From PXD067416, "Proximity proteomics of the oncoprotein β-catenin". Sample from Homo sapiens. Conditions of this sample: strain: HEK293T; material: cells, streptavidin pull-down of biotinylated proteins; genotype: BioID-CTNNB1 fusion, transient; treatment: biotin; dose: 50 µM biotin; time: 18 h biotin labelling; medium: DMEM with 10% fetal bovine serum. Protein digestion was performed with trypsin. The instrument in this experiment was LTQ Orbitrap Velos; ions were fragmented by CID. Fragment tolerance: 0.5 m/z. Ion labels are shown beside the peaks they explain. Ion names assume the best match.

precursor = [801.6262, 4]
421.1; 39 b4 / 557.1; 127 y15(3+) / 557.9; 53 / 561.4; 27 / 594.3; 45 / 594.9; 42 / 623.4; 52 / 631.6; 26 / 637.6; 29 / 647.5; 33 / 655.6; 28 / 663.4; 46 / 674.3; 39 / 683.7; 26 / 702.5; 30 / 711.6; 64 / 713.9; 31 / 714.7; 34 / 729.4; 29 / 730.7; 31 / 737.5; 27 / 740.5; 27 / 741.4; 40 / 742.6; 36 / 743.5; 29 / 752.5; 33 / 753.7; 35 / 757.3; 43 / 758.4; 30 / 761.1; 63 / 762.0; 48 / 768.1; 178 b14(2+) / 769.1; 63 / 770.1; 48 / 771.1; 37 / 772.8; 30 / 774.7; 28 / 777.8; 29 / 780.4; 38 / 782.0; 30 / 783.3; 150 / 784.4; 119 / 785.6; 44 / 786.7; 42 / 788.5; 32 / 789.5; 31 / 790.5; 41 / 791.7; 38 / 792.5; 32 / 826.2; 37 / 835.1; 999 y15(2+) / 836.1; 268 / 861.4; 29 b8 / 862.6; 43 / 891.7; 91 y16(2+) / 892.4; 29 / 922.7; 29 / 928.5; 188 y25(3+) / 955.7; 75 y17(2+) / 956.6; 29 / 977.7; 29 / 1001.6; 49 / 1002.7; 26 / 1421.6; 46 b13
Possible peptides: {"AAMFPETLDEGMQIPSTQFDAAHPTNVQR as its M+1 isotope": "25%", "AAMFPETLDEGMQIPSTQ(deam)FDAAHPTNVQR": "25%", "AAMFPETLDEGMQIPSTQFDAAHPTN(deam)VQR": "15%", "AAMFPETLDEGMQIPSTQFDAAHPTNVQ(deam)R": "10%"}